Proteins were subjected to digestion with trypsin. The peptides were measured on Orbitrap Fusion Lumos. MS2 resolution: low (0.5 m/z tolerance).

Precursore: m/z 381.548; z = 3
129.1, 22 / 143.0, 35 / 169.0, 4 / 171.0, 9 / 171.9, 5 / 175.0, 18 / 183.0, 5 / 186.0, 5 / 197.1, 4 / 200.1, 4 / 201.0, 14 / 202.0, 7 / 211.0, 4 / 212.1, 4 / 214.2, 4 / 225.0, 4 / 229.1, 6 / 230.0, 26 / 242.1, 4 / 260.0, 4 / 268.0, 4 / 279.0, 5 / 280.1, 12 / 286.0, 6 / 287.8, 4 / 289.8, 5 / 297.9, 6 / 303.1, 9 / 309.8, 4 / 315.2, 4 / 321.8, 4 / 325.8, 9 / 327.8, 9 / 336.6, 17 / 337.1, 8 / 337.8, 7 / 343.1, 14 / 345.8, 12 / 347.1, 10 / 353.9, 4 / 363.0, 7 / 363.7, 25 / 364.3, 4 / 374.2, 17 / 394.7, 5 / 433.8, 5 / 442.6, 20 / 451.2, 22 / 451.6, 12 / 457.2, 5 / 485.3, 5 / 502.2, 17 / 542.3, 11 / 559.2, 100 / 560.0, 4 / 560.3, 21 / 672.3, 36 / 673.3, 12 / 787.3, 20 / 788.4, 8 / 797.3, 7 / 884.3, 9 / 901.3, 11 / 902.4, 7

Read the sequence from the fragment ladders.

The precursor's neutral mass is 1141.622 Da, given m/z 381.548 and charge 3+.

y series from the C-terminal end, starting value H2O + H+ (19.018):
y1 175.0: +156.0 = R
y2 303.1: +128.1 = K/Q
y3 374.2: +71.1 = A
y4 502.2: +128.0 = K/Q
y5 559.2: +57.0 = G
y6 672.3: +113.1 = L/I
y7 787.3: +115.0 = D
y8 901.3: +114.0 = N
MH+ - last y ion: 241.3 = tentatively K/Q + L/I, order unknown

Take a proton (1.007) as the start and read the b series from the N-terminus:
b? 129.1: +128.1 = tentatively K/Q, or A + G, order unknown
b? 242.1: +113.0 = L/I

Result: <gap 128.1>LNDLG(K/Q)A(K/Q)R, incomplete where a mass is shown. Read L as L or I.

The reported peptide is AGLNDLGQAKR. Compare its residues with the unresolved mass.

128.1 = AG (calculated 128.059)
Calculated mass 1141.620 Da; observed 1141.622 Da.

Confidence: 0.99
Fragment annotation: [(129.1, "b2"), (175.0, "y1"), (214.2, "a3"), (242.1, "b3"), (280.1, "y5 2+"), (303.1, "y2"), (336.6, "y6 2+"), (374.2, "y3"), (442.6, "y8-NH3 2+ or y8-H2O 2+"), (451.2, "y8 2+"), (502.2, "y4"), (559.2, "y5"), (672.3, "y6"), (673.3, "y6 M+1"), (787.3, "y7"), (788.4, "y7 M+1"), (901.3, "y8"), (902.4, "y8 M+1")]